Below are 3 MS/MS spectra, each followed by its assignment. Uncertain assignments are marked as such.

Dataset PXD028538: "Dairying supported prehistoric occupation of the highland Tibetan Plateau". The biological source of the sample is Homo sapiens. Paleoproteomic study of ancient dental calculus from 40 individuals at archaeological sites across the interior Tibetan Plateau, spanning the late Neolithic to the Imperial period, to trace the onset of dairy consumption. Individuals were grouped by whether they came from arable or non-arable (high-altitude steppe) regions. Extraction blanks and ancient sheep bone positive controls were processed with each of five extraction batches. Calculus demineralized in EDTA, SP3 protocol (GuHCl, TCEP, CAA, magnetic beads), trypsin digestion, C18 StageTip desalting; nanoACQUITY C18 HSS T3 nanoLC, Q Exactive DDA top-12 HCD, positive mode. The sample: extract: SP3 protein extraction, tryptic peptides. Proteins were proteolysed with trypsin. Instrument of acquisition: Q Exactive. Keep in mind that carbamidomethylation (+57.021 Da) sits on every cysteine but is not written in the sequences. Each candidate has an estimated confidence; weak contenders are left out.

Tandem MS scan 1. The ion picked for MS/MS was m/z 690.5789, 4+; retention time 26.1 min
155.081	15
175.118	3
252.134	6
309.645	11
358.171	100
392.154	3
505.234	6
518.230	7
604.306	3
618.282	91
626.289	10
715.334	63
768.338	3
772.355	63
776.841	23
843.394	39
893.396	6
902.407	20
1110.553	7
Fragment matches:
internal-GP	155.081
y1	175.118
internal-GPP	252.134
y6 2+	309.645
y7 2+	358.171
y5	505.234
y13 2+	604.306
y6	618.282
b14 2+	626.289
y7	715.334
y8	772.355
b17 2+	776.841
y9	843.394
b20-H2O 2+	893.396
b20 2+	902.407
y12	1110.553
First choice: QGPSGASGERGPP[Oxidation]GPM[Oxidation]GPPGLAGPP[Oxidation]GESGR
Posterior probability: 0.20
Other candidates: QGPSGASGERGPP[Oxidation]GP[Oxidation]MGPPGLAGPP[Oxidation]GESGR (prob. 0.10)
The site of the modification is ambiguous.

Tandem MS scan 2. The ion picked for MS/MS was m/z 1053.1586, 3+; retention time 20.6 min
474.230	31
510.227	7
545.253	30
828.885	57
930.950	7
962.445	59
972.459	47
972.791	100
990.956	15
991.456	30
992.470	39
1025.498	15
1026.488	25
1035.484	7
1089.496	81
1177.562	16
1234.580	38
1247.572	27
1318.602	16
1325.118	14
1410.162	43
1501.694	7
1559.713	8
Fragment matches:
y4	474.230
b7	510.227
y10 2+	545.253
y17 2+	828.885
y20 2+	962.445
y21 2+	990.956
y21 2+ M+1	991.456
y10-CH4SO	1025.498
b13	1035.484
y10	1089.496
b15	1177.562
b16	1234.580
y12	1247.572
y13	1318.602
b19	1501.694
y16	1559.713
First choice: GGAGPP[Oxidation]GPEGGKGAAGP[Oxidation]PGPP[Oxidation]GAAGTP[Oxidation]GLQGM[Oxidation]P[Oxidation]GER
Posterior probability: 0.20
Other candidates: GGAGP[Oxidation]PGPEGGKGAAGPP[Oxidation]GPP[Oxidation]GAAGTP[Oxidation]GLQGM[Oxidation]P[Oxidation]GER (prob. 0.20)
The site of the modification is ambiguous.

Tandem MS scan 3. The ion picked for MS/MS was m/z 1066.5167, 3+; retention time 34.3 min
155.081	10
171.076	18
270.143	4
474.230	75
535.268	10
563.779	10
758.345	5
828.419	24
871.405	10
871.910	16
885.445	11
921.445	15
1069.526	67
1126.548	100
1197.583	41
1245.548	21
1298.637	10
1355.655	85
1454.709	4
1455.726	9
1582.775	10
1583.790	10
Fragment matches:
b2	155.081
internal-P[Oxidation]G	171.076
y4	474.230
y11 2+	535.268
y12 2+	563.779
y8	828.419
y9	885.445
y11	1069.526
y12	1126.548
y13	1197.583
b14-H2O	1245.548
y14	1298.637
y15	1355.655
y16	1454.709
y18	1582.775
y18 M+1	1583.790
First choice: GPSGPP[Oxidation]GPDGNKGEPGVVGAVGTAGPSGPSGLP[Oxidation]GER
Posterior probability: 0.25
Other candidates: GP[Oxidation]SGPPGPDGNKGEPGVVGAVGTAGPSGPSGLP[Oxidation]GER (prob. 0.05)
The site of the modification is ambiguous.